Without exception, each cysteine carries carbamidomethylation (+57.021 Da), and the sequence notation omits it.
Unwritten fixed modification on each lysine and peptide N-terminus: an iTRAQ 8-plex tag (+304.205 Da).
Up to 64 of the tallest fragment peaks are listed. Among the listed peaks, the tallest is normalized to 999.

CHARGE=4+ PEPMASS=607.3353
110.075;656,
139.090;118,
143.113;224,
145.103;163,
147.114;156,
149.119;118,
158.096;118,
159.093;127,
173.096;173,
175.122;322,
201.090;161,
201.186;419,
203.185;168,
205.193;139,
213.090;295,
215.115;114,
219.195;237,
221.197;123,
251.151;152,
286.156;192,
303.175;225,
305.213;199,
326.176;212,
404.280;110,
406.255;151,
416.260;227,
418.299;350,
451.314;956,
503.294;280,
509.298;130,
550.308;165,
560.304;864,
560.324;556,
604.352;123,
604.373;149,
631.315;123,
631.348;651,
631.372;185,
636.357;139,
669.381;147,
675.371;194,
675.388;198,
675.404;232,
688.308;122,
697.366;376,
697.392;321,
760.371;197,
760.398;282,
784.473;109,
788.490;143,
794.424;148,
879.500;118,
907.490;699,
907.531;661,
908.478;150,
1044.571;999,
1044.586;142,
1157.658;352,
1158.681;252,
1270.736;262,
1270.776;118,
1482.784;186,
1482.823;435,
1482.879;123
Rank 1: TSGFPIHLLPDIAEAGSLAGR (0.99)
Bonds covered: 16 of 20; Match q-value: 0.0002; Order taken from the database: S2-G3, P10-D11, I12-A13, A19-G20
Assignments: y1 175.122 | y2-NH3 215.115 | y3-NH3 286.156 | y3 303.175 | intact tag 305.213 | b1 406.255 | y4 416.260 | y5 503.294 | b3 550.308 | y6 560.324 | y7 631.348 | a4 669.381 | b10-H2O++ 675.404 | b4 697.392 | y8 760.398 | b5 794.424 | b6 907.531 | b7 1044.571 | b8 1157.658 | b9 1270.736 | b11 1482.823

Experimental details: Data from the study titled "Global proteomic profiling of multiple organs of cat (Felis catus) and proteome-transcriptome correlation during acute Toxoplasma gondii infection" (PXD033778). The sample derives from Felis catus. Sample conditions: time: 7 days post-infection. Peptides were produced with trypsin as the protease. Instrument for these spectra: TripleTOF 5600.